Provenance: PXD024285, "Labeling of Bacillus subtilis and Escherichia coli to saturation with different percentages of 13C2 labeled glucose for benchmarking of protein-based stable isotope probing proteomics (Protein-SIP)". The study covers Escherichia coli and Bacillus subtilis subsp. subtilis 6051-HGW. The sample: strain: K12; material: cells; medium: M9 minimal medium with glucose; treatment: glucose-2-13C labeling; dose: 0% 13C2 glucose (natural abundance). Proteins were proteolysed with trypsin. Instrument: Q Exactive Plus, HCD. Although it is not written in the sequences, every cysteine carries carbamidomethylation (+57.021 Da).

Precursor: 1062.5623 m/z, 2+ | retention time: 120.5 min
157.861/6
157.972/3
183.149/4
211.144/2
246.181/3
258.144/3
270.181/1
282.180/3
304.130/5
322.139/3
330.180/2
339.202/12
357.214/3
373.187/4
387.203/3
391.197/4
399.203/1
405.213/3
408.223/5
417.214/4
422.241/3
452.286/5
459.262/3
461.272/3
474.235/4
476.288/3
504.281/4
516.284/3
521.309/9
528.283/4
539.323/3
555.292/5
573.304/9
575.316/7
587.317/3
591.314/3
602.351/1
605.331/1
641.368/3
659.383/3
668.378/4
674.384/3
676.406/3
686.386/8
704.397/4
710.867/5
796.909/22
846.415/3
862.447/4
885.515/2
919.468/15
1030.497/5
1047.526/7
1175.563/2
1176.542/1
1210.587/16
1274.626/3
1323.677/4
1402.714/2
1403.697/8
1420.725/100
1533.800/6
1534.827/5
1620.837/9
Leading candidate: VGLSFSLPIYQGGMVNSQVK
Assignment confidence: firm
Other candidates: none
Theoretical neutral mass: 2123.1085 Da
Mass error: +0.7 ppm
Matched intensity: 67%
Bond coverage: 14 of 19
From protein: Outer membrane protein TolC (tolC, P02930)
Location: 306-325
Observed mass: 2123.110 Da
Peak identities:
mz,ion
1420.725,y13
1210.587,y11
919.468,y9
339.202,b4-H2O
1620.837,y15
573.304,b6-H2O
686.386,b7-H2O
1403.697,y13-NH3
575.316,y5
1047.526,y10
1533.800,y14
1030.497,y10-NH3
710.867,y13²⁺
304.130,SFS-H2O internal
504.281,b5
704.397,b7
862.447,y8
1323.677,y12
183.149,LP-CO internal
461.272,y4
357.214,b4
674.384,y6
676.406,a7
322.139,SFS internal
258.144,GLS internal
476.288,a5
246.181,y2
405.213,IYQ internal
591.314,b6
1402.714,y13-H2O
211.144,LP internal
270.181,b3